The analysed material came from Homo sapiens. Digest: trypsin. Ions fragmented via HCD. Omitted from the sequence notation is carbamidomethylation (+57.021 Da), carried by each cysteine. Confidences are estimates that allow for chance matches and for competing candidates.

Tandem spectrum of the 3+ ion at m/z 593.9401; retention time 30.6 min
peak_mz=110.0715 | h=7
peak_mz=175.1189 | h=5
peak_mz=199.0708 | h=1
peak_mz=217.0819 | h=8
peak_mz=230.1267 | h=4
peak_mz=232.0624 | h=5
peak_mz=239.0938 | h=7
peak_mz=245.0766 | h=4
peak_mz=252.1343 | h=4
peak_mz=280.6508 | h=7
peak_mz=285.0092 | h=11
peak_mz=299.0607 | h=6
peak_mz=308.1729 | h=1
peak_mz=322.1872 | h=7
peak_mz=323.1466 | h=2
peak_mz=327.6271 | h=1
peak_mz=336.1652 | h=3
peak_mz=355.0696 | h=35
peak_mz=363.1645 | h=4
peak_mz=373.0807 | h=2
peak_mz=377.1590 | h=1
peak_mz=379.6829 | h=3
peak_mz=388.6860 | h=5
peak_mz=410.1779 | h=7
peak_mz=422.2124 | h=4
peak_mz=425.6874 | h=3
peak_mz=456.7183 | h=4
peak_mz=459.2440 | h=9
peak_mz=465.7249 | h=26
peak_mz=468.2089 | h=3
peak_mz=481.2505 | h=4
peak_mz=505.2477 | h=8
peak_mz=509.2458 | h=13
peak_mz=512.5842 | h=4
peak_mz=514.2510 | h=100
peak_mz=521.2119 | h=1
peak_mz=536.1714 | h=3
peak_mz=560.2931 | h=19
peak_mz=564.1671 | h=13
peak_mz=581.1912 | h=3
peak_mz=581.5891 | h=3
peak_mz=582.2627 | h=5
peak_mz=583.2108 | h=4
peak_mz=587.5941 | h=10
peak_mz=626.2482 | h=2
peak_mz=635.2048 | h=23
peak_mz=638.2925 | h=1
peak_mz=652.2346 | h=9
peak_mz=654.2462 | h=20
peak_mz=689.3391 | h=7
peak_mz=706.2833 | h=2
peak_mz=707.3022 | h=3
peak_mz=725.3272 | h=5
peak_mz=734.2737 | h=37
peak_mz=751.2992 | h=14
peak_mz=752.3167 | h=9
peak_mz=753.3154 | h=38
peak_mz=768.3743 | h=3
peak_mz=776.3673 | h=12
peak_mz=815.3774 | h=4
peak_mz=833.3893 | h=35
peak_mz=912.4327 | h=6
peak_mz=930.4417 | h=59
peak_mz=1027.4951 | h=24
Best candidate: N[Deamidated]ESGGHAVPPGSETHFR
Match confidence: secure, 99%
Mods: deamidation on N1
Formula: C75H110N24O27
Monoisotopic mass: 1778.7972 Da
Precursor mass error: +0.7 ppm
Intensity explained: 66%
Cleavages seen: 12 of 16
From protein: BolA-like protein 1 (BOLA1, Q9Y3E2)
Position in protein: 53-69
Taxon: Homo sapiens
Observed mass: 1778.798 Da
Order not fixed by the main ion series: N1-E2, S3-H6
Ion assignments: immonium H = 110.0715, y1+ = 175.1189, a2+ = 217.0819, y3++ = 230.1267, b2+ = 245.0766, internal PPG = 252.1343, y4++ = 280.6508, internal HAV = 308.1729, y2+ = 322.1872, internal GGHA = 323.1466, b7++ = 327.6271, y5-H2O++ = 336.1652, b8++ = 377.1590, y6-H2O++ = 379.6829, y6++ = 388.6860, b9++ = 425.6874, y8-H2O++ = 456.7183, y3+ = 459.2440, y8++ = 465.7249, internal PPGSE = 468.2089, y9-H2O++ = 505.2477, y15+++ = 512.5842, y9++ = 514.2510, y4+ = 560.2931, b6+ = 583.2108, a7+ = 626.2482, b7+ = 654.2462, y5+ = 689.3391, b8+ = 753.3154, y15++ = 768.3743, y6+ = 776.3673, y7-H2O+ = 815.3774, y7+ = 833.3893, y8-H2O+ = 912.4327, y8+ = 930.4417, y9+ = 1027.4951